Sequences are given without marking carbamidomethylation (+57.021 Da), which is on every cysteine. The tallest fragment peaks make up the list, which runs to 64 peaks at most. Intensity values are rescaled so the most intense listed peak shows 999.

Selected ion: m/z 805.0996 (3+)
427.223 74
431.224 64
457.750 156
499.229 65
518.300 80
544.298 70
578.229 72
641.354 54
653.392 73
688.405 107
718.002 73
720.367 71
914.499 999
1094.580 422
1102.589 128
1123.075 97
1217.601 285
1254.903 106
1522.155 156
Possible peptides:
1. LSEITPLSELLDSTPEAVETLR - 90%
Elemental formula: C105H177N25O39; Precursor mass error: +5.6 ppm; Share of listed intensity explained: 64%; Organism: Arabidopsis thaliana
Peak identities: 427.223 (internal PLSE), 457.750 (y8²⁺), 518.300 (y4), 544.298 (b5), 641.354 (b6), 653.392 (internal PLSELL), 688.405 (y6), 914.499 (y8), 1102.589 (y10), 1217.601 (y11)

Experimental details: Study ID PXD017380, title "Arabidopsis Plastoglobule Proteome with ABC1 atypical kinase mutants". organism=Arabidopsis thaliana. Conditions of this sample: strain: Col-0; time: 2.5 weeks growth; medium: soil, 16 hour photoperiod. Digestion protease: trypsin. The instrument in this experiment was Q Exactive.